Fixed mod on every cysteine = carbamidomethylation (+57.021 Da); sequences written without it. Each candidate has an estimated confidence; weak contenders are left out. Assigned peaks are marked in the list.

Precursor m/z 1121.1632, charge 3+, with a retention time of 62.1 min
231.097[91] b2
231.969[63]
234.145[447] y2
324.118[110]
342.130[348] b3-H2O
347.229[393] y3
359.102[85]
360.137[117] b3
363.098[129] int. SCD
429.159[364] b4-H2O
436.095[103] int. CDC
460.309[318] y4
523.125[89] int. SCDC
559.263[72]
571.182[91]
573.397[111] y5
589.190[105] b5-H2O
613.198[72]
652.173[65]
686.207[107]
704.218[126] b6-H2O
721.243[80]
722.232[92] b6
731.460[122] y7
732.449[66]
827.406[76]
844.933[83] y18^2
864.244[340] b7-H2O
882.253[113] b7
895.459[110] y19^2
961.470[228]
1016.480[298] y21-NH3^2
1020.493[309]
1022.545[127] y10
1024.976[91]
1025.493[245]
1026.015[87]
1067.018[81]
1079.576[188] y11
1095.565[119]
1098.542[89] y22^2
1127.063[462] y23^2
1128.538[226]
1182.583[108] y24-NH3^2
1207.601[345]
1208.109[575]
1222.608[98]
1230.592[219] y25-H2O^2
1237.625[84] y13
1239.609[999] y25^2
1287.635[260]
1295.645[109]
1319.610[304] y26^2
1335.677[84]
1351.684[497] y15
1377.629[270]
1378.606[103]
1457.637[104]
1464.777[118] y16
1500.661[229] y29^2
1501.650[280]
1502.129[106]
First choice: ETESCDCPQGFQMTHSLGGGTGSGM[Oxidation]GTLIISK selected as M+2
Confidence: secure, 99%
Modified residues: oxidation on M25
Bond coverage: 18 of 31
Observed mass: 3360.468 Da (M+2 peak)
Residues whose order the peaks leave open: E1-T2, S4-D6, P8-Q9, F11-M13, H15-S16, G20-T21, S23-M25, G26-T27, S31-K32

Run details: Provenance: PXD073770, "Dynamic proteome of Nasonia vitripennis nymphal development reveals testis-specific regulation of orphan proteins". Biological source: Nasonia vitripennis. The digest was prepared with trypsin. Instrument = Q Exactive HF.